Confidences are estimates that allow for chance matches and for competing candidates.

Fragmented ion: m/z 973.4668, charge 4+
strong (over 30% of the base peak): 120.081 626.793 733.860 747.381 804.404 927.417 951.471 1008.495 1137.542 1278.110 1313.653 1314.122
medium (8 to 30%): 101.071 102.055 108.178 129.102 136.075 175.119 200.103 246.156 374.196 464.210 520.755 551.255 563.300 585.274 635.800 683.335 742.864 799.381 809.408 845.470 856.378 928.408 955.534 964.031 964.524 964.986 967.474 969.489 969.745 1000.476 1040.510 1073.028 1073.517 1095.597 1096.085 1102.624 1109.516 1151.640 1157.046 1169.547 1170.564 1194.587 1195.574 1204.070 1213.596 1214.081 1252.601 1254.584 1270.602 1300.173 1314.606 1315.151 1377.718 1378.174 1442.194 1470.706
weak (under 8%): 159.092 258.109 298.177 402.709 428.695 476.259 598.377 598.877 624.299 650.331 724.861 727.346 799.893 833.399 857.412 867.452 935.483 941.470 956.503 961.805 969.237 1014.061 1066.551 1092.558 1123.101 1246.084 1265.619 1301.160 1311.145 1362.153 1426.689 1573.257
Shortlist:
1. SRPDEAAEALETLTMMPRPSELEAQEGFGPSSMVAR (high, 99%)
Mods: none
Calculated mass: 3889.8285 Da
Share of listed intensity explained: 66%
Bonds covered: 26 of 35
Source protein: Phosphomethylpyrimidine synthase (thiC, B2UN46)
Protein positions: 146-181
Measured neutral mass: 3889.838 Da
Fragment annotation:
804.404	y8
1008.495	y10
747.381	y7
1278.110	b23++
1137.542	y11
733.860	b14-H2O++
1313.653	b24++
120.081	immonium F
951.471	y9
927.417	b9
626.793	b12-H2O++
1254.584	y23++
742.864	b14++
635.800	b12++
374.196	y7++
464.210	b9++
1040.510	b10
585.274	b5
1073.028	y20++
856.378	b8
1169.547	b11
1000.476	b18++
1213.596	b22++
1204.070	y22++
683.335	y19+++
520.755	b10++
1157.046	b21++
1470.706	b27++
799.381	b15-H2O++
101.071	immonium Q
809.408	b22+++
1195.574	y22-NH3++
175.119	y1
1270.602	b12
246.156	y2
1442.194	b26++
102.055	immonium E
200.103	int. AQ
1252.601	b12-H2O
563.300	y5
428.695	b8++
476.259	y4
1265.619	y12
1311.145	y24++
258.109	int. QE
650.331	y6
624.299	y12-H2O++
1246.084	y23-NH3++
961.805	b26+++
727.346	b7
402.709	y8++

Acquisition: Species of origin: Akkermansia muciniphila ATCC BAA-835. Sample details: strain: MucT (ATCC BAA-835); material: cells; medium: basal medium; treatment: vehicle control; time: 21 h. Cleavage enzyme: trypsin. The spectra come from Orbitrap Exploris 480, and fragmentation was by HCD.